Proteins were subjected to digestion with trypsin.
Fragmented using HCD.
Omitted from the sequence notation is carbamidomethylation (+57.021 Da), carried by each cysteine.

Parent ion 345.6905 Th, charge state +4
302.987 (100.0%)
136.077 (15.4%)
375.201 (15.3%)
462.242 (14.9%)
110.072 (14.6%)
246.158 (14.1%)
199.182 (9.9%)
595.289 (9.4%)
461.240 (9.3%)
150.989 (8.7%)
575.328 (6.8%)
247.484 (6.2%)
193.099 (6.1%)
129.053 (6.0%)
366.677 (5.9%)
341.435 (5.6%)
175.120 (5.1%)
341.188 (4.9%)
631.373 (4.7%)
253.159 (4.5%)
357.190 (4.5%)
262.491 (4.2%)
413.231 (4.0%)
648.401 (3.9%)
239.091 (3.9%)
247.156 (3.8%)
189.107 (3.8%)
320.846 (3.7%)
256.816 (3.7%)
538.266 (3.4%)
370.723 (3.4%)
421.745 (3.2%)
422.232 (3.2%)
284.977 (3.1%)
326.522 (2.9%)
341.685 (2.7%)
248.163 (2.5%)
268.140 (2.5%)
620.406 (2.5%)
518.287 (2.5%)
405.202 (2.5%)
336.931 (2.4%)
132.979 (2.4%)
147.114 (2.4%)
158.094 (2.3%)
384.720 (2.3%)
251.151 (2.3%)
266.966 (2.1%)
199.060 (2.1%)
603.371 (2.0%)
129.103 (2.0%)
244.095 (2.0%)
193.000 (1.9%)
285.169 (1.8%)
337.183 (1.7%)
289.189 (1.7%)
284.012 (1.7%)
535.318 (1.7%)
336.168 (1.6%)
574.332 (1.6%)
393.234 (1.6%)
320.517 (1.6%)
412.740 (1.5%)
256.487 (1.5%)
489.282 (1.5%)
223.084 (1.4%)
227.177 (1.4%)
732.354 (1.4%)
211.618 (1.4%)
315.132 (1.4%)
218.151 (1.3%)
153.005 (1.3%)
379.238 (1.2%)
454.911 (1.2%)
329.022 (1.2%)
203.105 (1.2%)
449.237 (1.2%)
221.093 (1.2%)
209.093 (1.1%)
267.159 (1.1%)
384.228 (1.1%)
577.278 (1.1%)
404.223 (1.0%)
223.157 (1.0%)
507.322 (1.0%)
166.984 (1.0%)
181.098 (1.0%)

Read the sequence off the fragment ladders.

The precursor has m/z 345.6905 and charge 4+, which gives a neutral mass of 1378.733 Da.

Series: y; read from: C-terminus; start: water plus a proton (19.018):
y1 175.120: +156.102 = R
y2 246.158: +71.038 = A
y3 375.201: +129.043 = E
y4 538.266: +163.065 = Y
y5 595.289: +57.023 = G
y6 732.354: +137.065 = H
From the final y ion to the whole peptide (MH+): 647.39 = residues not identified by this step

From the N-terminus, the b series, with one proton (1.007) as its origin:
b2 285.169: +284.162 = possibly Q + R (order not shown)
b3 422.232: +137.063 = H
b4 535.318: +113.086 = L/I
b5 648.401: +113.083 = L/I

So far the sequence reads [284.162 Da]HLLHGYEAR, with masses in place of the unread parts. Leu and Ile weigh the same, so both are written L.

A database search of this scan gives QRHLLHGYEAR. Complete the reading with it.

QR accounts for the 284.162 gap (calc. 284.160).
The whole peptide comes to 1378.722 Da, against 1378.733 measured.

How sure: very high
Peak identities:
110.072 → Imm-H
136.077 → Imm-Y
158.094 → y1-17
175.120 → y1
203.105 → b3-17^2
211.618 → b3^2
246.158 → y2
262.491 → b6^3
267.159 → b2-18
268.140 → b2-17
285.169 → b2
341.188 → p-18^4
341.435 → p-17^4
341.685 → p-17^4+i
357.190 → y3-18
366.677 → y6^2
375.201 → y3
384.228 → b6-18^2
384.720 → b6-17^2
393.234 → b6^2
404.223 → b3-18
405.202 → b3-17
412.740 → b7-18^2
413.231 → b7-17^2
421.745 → b7^2
422.232 → b3
507.322 → a4
518.287 → b4-17
535.318 → b4
538.266 → y4
577.278 → y5-18
595.289 → y5
620.406 → a5
631.373 → b5-17
648.401 → b5
732.354 → y6